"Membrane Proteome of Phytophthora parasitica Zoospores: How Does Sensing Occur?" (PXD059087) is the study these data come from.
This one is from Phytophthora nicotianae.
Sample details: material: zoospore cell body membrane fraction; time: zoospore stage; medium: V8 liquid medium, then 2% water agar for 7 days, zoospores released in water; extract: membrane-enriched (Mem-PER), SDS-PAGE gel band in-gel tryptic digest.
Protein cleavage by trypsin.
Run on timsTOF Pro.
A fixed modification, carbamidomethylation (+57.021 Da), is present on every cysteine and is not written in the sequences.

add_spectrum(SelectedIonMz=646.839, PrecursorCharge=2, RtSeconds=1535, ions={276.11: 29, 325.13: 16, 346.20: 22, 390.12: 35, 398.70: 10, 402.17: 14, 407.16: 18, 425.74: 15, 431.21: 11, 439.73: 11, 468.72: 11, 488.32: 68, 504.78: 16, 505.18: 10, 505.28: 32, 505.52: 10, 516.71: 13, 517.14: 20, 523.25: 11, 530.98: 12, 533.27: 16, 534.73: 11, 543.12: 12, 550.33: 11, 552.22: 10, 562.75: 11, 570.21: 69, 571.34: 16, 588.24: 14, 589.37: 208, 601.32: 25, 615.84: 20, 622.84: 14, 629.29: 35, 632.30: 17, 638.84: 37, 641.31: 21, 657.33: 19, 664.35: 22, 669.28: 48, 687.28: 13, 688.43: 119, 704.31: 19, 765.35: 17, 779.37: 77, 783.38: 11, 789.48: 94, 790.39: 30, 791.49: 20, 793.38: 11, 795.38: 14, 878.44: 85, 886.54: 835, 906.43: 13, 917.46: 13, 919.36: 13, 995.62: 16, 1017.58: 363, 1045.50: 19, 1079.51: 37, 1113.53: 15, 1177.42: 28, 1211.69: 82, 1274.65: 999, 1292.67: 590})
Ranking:
#1 QM[+15.9949]MPTVTTVIR (firm, 98%)
Mods: oxidation on M2 | Chemical formula: C54H97N15O17S2 | Backbone bonds with an ion: 6 of 10 | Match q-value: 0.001 | Precursor neutral mass: 1291.663 Da | Residues the ladder does not order: Q1-M2, T8-R11
Explained peaks:
* 488.32 = y4
* 589.37 = y5
* 688.43 = y6
* 789.48 = y7
* 886.54 = y8
* 1017.58 = y9
* 704.31 = b6
* 687.28 = b6-NH3
* 1292.67 = prec